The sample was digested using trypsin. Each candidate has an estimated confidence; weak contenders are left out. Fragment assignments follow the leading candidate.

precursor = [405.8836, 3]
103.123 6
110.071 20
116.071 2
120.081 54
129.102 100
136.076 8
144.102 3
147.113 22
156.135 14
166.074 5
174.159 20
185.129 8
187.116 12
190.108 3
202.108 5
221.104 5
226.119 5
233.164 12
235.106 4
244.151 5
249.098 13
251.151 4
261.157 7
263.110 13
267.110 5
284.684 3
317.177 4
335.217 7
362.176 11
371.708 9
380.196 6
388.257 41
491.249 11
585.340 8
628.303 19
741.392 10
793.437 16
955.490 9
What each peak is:
ion	m/z
y1 +K	147.113
y4 +TEN	491.249
y5 +H	628.303
y6 +I	741.392
b2 +LF	261.157
b8	955.490
y1-H2O	129.102
a2	233.164
Imm-H	110.071
Imm-F	120.081
Candidates, best first:
#1 LFDVIHTENK (prob. 99%)
Monoisotopic mass: 1214.6295 Da; Precursor mass error: -0.5 ppm; Intensity explained: 52%; Bonds covered: 6 of 9; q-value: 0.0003; Neutral mass: 1214.629 Da